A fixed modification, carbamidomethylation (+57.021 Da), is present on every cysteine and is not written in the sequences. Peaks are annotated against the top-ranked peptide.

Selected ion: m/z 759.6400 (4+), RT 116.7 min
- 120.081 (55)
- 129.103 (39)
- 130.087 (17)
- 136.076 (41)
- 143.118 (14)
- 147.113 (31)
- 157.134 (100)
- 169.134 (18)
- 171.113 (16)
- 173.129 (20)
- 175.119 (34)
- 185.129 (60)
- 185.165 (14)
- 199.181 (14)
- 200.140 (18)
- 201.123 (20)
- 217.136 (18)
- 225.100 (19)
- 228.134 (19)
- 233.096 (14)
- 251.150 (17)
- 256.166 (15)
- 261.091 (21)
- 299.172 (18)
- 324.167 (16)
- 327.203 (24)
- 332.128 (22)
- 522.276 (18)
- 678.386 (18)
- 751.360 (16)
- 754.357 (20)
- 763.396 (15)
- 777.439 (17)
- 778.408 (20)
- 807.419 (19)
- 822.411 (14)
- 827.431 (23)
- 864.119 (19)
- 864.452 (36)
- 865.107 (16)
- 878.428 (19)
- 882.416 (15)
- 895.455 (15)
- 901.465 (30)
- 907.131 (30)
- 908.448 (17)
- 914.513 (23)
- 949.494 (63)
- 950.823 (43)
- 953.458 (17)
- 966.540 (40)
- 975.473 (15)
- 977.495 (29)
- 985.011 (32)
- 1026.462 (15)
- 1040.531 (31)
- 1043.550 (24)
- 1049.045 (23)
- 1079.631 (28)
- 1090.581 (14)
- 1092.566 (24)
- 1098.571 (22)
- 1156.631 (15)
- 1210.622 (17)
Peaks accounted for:
y1 +K: 147.113
y4 +PMF: 522.276
y5 +R: 678.386
y6 +V: 777.439
y7 +H: 914.513
y8 +E: 1043.550
y9 +L: 1156.631
y14 2+: 827.431
y16 2+ +PF: 949.494
y17 2+ +A: 985.011
y18 2+ +Q: 1049.045
y19 2+ +V: 1098.571
y20 3+ +H: 778.408
y21 2+ +S: 1210.622
y21 3+: 807.419
y23 3+ +AV: 864.119
y24 3+ +E: 907.131
y25 3+ +M: 950.823
b2 +AL: 185.129
y1-H2O: 129.103
y1-NH3: 130.087
y18-NH3 2+: 1040.531
a2: 157.134
int AV-CO: 143.118
int AV: 171.113
int VQ-CO: 200.140
int SH: 225.100
int VQ: 228.134
int ME-CO: 233.096
int HL: 251.150
int ME: 261.091
int VQA: 299.172
int VSH: 324.167
int MEA: 332.128
immonium F: 120.081
y23 3+ 13C: 864.452
Plausible peptides:
1. ALMEAVSHVQAPFTSATHLEHVRPMFK at M+1 | 90%
Elemental formula: C136H212N38O37S2; Theoretical neutral mass: 3033.5317 Da; Matched intensity: 63%; Protein: Brefeldin A-inhibited guanine nucleotide-exchange protein 1 (ARFGEF1, Q9Y6D6); Neutral mass: 3034.531 Da (M+1 peak); Order not shown by the fragments: A1-L2, A5-V6, P12-F13, T14-H18, P24-F26

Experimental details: Taxonomy: Homo sapiens. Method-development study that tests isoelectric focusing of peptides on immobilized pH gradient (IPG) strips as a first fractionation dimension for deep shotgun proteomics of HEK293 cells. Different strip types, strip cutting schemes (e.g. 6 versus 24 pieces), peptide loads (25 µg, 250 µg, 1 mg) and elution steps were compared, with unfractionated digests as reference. Conditions of this sample: run type: fraction series; strain: HEK293; material: cells; dose: 250 µg peptide; fraction: 06. Protein digestion was performed with trypsin. Fragmentation technique: HCD.